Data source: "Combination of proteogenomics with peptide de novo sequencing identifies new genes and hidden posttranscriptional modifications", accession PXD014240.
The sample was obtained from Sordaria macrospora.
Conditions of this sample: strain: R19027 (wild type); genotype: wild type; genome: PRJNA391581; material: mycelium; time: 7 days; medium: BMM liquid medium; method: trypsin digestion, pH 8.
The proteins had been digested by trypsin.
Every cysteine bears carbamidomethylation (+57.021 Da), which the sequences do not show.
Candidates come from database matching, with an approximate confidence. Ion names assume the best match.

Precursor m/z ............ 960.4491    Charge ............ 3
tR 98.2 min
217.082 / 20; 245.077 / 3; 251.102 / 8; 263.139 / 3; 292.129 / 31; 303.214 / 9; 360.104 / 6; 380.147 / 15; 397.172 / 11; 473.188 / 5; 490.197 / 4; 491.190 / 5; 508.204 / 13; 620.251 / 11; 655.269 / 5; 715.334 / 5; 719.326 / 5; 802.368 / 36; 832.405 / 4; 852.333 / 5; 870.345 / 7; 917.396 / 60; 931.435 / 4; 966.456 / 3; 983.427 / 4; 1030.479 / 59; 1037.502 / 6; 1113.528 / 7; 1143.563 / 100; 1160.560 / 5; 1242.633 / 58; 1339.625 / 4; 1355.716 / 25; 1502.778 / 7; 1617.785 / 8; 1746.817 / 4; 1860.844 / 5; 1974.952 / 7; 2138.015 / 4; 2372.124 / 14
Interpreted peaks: y2 +KR = 303.214 | y6 = 715.334 | y7 +S = 802.368 | y8 +D = 917.396 | y9 +I = 1030.479 | y10 +L = 1143.563 | y11 +V = 1242.633 | y12 +L = 1355.716 | y13 +F = 1502.778 | y16 2+ +DED = 931.435 | y17 +I = 1974.952 | y18 +Y = 2138.015 | y20 +FS = 2372.124 | b2 +TD = 217.082 | b3 +Y = 380.147 | b4 +Q = 508.204 | b5 +F = 655.269 | b4-H2O = 490.197 | internal-DE = 245.077 | internal-SY = 251.102 | internal-YQ = 292.129 | internal-DED = 360.104 | internal-IDED = 473.188
First choice: TDYQFSYIDEDFLVLIDSN[-17.0265]GEEKR, favoured
Neutral mass: 2878.325 Da